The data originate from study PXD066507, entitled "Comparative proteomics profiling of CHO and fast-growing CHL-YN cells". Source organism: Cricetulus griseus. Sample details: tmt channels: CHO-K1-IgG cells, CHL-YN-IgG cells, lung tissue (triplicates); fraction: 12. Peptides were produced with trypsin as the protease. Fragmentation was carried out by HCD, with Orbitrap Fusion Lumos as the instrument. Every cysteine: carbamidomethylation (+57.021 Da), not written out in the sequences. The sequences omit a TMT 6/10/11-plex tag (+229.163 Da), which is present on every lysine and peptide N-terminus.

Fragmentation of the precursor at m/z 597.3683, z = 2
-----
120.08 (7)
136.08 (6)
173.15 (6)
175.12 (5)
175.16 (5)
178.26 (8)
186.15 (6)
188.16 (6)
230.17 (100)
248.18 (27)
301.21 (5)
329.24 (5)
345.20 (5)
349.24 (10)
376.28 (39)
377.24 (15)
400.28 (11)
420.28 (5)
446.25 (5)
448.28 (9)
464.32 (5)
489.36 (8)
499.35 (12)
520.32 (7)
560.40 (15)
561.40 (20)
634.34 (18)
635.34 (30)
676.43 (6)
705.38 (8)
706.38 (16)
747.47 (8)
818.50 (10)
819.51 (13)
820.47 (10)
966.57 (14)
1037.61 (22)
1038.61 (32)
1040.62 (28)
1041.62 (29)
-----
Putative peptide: FAADAIK - 99%
Modified residues: only the fixed ones | Intensity explained: 39% | Bonds covered: 5 of 6 | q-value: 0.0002 | Order not fixed by the main ion series: A3-D4
Fragment assignments: [(120.08, "imm(F)"), (230.17, "whole tag"), (349.24, "a1"), (376.28, "y1"), (377.24, "b1"), (420.28, "a2"), (448.28, "b2"), (489.36, "y2"), (560.40, "y3"), (634.34, "b4"), (705.38, "b5")]